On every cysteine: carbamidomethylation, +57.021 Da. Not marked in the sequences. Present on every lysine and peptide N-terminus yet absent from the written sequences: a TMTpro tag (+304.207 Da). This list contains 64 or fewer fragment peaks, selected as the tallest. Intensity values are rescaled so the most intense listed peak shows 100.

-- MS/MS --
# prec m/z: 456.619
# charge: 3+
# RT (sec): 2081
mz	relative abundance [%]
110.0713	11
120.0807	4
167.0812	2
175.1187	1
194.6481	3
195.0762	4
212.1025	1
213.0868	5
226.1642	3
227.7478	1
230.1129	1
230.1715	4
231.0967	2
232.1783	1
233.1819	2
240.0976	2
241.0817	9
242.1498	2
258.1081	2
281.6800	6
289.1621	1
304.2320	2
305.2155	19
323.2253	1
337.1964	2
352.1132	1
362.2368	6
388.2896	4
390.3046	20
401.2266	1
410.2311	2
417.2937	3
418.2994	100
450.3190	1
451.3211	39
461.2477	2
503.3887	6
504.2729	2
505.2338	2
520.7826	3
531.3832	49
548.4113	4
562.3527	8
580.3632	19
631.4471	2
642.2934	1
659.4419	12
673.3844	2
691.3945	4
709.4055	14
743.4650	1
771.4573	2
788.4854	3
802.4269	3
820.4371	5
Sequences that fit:
  LLGAEEK	45%
  LIGAEEK	45%
Measured neutral mass: 1366.835 Da
Ions assigned, assuming the first: {"226.1642": "y1++", "240.0976": "GAE-H2O internal", "242.1498": "LGA internal", "258.1081": "GAE internal", "281.6800": "y2-H2O++", "305.2155": "intact tag", "390.3046": "a1", "410.2311": "y5-H2O++", "418.2994": "b1", "451.3211": "y1", "503.3887": "a2", "531.3832": "b2", "562.3527": "y2-H2O", "580.3632": "y2", "631.4471": "a4", "659.4419": "b4", "691.3945": "y3-H2O", "709.4055": "y3", "788.4854": "b5", "820.4371": "y5-NH3"}

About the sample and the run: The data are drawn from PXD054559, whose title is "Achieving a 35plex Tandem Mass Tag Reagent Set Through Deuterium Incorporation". The biological material was derived from Homo sapiens. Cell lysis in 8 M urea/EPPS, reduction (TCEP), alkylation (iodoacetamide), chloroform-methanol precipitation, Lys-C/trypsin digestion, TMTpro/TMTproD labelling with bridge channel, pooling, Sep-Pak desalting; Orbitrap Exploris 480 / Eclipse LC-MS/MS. Recorded for this sample: material: cells. The protease here was trypsin. Spectra were acquired by HCD fragmentation.